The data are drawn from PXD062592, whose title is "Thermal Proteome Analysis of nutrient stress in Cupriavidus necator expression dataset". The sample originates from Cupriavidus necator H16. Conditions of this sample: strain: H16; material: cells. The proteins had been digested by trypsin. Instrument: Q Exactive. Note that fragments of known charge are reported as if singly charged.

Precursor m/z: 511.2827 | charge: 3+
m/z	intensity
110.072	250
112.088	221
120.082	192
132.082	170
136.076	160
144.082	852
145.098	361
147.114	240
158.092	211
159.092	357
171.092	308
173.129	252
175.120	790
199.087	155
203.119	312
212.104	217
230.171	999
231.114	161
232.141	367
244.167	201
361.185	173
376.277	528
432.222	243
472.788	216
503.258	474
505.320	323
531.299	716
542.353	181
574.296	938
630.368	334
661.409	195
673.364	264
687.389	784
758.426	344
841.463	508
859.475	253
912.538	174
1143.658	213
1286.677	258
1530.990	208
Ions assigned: cleaved tag (230.171), y6+ (574.296), y1+ (175.120), b5+ (687.389), b3+ (531.299), b7-H2O+ (841.463), y5+ (503.258), b6+ (758.426), b4+ (630.368), y7+ (673.364), b7+ (859.475), y4+ (432.222), R-NH3 immonium (112.088), y1-NH3+ (158.092), y3+ (361.185)
Candidate: (tmt)-TAEVGATVAAAGER
Probability correct: 0.99
Monoisotopic mass: 1530.8205 Da | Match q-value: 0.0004 | Taxon: Cupriavidus necator | Precursor neutral mass: 1530.826 Da | Residues the ladder does not order: T1-E3, G12-E13